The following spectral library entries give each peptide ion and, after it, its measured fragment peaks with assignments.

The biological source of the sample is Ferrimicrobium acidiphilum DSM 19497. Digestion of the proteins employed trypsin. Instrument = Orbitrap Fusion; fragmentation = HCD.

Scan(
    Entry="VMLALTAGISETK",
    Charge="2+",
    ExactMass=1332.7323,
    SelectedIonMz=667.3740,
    peak_list=[(806.427, 100, "y8"), (1104.639, 88, "y11 iso1"), (1103.636, 88, "y11"), (919.509, 83, "y9"), (990.549, 72, "y10"), (231.117, 65, "b2"), (173.397, 63), (705.381, 63, "y7"), (203.122, 58, "a2"), (344.202, 46, "b3"), (429.090, 34), (634.343, 32, "y6"), (359.031, 28), (155.118, 22), (185.129, 21, "int. LA"), (163.112, 19), (415.236, 18, "b4"), (706.375, 18), (874.451, 17), (124.993, 10)]
)
Estimated probability: 0.99

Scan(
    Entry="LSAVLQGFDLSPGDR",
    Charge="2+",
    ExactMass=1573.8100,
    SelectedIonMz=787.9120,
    peak_list=[(963.456, 100, "y9"), (1204.598, 77, "y11"), (1091.515, 64, "y10"), (1074.489, 34, "y10-NH3"), (254.151, 31, "b3-H2O"), (371.229, 28, "b4"), (444.221, 27, "y4"), (531.253, 24, "y5"), (759.365, 22, "y7"), (644.339, 22, "y6"), (906.434, 22, "y8"), (343.235, 19, "a4"), (272.161, 15, "b3"), (1303.667, 12, "y12"), (173.386, 11), (1073.504, 10, "y10-H2O"), (258.146, 9, "int. SAV"), (173.405, 8), (175.118, 8, "y1"), (353.220, 7, "b4-H2O"), (183.113, 7, "b2-H2O"), (1169.550, 7), (456.319, 6, "a5"), (484.313, 6, "b5"), (1374.723, 5), (242.151, 5, "int. LQ"), (537.256, 5, "y10-H2O^2+"), (367.234, 5), (1375.707, 5), (1170.570, 4), (385.245, 4), (427.194, 4, "y4-NH3"), (201.123, 3, "b2"), (539.284, 3), (842.245, 3), (240.133, 3, "int. SAV-H2O"), (931.491, 3, "b9"), (546.267, 3), (818.228, 3), (299.172, 3, "int. LQG")]
)
Estimated probability: 0.99